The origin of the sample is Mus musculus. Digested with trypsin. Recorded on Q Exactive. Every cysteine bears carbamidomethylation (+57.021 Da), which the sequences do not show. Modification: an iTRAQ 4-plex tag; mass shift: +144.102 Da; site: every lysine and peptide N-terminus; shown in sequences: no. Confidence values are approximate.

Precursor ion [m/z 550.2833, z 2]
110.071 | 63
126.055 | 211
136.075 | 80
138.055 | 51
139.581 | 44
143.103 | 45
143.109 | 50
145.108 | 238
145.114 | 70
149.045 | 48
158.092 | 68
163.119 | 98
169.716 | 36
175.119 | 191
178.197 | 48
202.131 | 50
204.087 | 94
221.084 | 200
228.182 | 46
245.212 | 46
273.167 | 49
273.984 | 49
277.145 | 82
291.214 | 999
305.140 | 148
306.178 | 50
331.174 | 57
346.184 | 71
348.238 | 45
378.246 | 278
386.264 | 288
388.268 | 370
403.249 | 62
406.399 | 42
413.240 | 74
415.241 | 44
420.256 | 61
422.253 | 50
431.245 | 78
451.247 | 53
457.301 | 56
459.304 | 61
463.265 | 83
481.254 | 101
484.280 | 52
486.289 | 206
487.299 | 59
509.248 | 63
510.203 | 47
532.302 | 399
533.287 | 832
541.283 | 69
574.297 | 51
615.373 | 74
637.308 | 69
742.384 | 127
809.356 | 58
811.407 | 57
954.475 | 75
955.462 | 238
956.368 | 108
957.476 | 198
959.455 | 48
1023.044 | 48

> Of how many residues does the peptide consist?
A total of 8 residues.

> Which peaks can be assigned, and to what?
136.075 is imm. Y, 145.108 is tag ion, 202.131 is b1, 291.214 is y1, 346.184 is b3, 463.265 is y3, 481.254 is a4, 509.248 is b4, 541.283 is parent-H2O++, 574.297 is y4-NH3, 637.308 is b5, 809.356 is b7, 811.407 is y6

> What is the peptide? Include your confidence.
1) GSGYQGDK: 98%

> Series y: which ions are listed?
y1, y3 and y6.

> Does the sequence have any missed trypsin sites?
No site was missed.

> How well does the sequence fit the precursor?
The calculated value is m/z 550.2847, and the resulting error is -2.6 ppm.

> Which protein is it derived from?
Dipeptidyl peptidase 4 (Dpp4, P28843), residues 576 to 583.